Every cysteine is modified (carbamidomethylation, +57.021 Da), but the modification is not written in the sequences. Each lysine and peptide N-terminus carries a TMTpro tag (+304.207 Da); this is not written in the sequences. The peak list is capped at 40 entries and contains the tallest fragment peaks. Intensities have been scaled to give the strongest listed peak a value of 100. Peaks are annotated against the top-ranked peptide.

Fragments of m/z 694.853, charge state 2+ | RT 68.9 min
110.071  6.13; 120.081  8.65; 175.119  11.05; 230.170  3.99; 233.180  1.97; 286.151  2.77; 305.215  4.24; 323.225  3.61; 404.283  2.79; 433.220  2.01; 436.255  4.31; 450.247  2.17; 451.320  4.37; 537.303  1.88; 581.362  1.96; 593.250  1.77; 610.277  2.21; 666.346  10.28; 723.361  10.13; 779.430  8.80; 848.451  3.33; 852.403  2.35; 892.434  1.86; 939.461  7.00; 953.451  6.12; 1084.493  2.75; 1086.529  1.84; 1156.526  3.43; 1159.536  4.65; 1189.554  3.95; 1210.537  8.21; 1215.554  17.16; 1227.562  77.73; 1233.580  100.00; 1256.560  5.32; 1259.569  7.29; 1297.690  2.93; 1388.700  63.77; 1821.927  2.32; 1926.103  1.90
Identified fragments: 1388.700: parent | 175.119: y1 | 666.346: b3 | 723.361: y5 | 779.430: b4 | 120.081: F immonium | 939.461: b5 | 953.451: y7 | 436.255: b1 | 305.215: intact tag | 286.151: y2-NH3 | 852.403: y6 | 610.277: y4 | 450.247: y3 | 433.220: y3-NH3 | 537.303: b2 | 1086.529: b6 | 593.250: y4-NH3
Suggested sequence: MTELCFQR
Confidence: high
Other possibilities: none in contention
Modifications: only the fixed ones
Elemental formula: C53[13C]7H98N14[15N]2O17S2
Intensity explained: 36%
Observed mass: 1387.691 Da
Residues the ladder does not order: none

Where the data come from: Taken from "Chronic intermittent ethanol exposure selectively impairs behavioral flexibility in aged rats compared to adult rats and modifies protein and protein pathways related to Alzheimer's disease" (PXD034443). Sample source (organism): Rattus norvegicus. Conditions of this sample: material: hippocampus; time: young adult (8 weeks old at start); tmt mix: ethanol gavage and water gavage rats; fraction: 4. Protease for the digest: trypsin. Acquisition instrument: Q Exactive HF.